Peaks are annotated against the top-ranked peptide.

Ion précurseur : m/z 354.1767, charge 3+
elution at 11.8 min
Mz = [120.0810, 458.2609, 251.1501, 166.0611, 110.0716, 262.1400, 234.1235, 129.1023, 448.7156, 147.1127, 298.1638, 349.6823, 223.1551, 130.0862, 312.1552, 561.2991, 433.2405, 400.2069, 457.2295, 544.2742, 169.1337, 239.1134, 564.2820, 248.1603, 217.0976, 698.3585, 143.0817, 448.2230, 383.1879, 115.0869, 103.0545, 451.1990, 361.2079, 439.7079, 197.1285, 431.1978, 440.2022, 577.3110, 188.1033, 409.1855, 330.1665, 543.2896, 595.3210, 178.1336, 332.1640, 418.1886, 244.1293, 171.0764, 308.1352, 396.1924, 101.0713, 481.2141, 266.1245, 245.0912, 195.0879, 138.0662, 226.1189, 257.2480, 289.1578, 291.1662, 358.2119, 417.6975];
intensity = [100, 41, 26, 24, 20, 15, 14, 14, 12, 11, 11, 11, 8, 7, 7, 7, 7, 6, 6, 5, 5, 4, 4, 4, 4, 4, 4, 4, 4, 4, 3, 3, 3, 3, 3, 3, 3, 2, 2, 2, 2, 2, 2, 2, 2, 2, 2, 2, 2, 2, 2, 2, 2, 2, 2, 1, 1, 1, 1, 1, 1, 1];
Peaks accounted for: 147.1127 y1+ +K, 248.1603 y2+ +T, 433.2405 y4+ +GQ, 561.2991 y5+ +Q, 698.3585 y6+ +H, 349.6823 y6++, 400.2069 y7++ +T, 457.2295 y8++ +N, 129.1023 y1-H2O+, 130.0862 y1-NH3+, 358.2119 y3-H2O+, 543.2896 y5-H2O+, 544.2742 y5-NH3+, 448.2230 y8-H2O++, 448.7156 y8-NH3++, 245.0912 b2-NH3+, 234.1235 a2+, 239.1134 internal TH, 266.1245 internal HQ, 481.2141 internal NTHQ, 101.0713 Imm-Q, 110.0716 Imm-H, 120.0810 Imm-F
Match: FNTHQGQTK (prob. 99%)
Elemental formula: C45H69N15O15
Calculated mass: 1059.5098 Da
Explained intensity: 54%
Bond coverage: 7 of 8
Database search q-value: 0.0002
Observed mass: 1059.508 Da
Stretches of unproven order: G6-Q7

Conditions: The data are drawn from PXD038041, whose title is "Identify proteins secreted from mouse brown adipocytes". The origin of the sample is Mus musculus. The study looked for proteins secreted by brown adipocytes that could drive browning of white fat. Serum-free conditioned medium from differentiated immortalized mouse brown adipocytes was concentrated and profiled by gel-based LC-MS/MS proteomics to catalogue secreted proteins. Serum-free conditioned medium (24 h) concentrated with 3-kDa filter; 10 µg SDS-PAGE, <40 kDa region cut into ten bands, in-gel trypsin digestion; nanoLC-MS/MS on Q Exactive, data-dependent top-15. Sample details: strain: immortalized brown preadipocytes; material: conditioned medium of differentiated brown adipocytes; medium: serum-free medium, 24 h; extract: 3-kDa concentrated secreted proteins, in-gel tryptic digest. Digest: trypsin. The mass spectrometer used for acquisition was Q Exactive.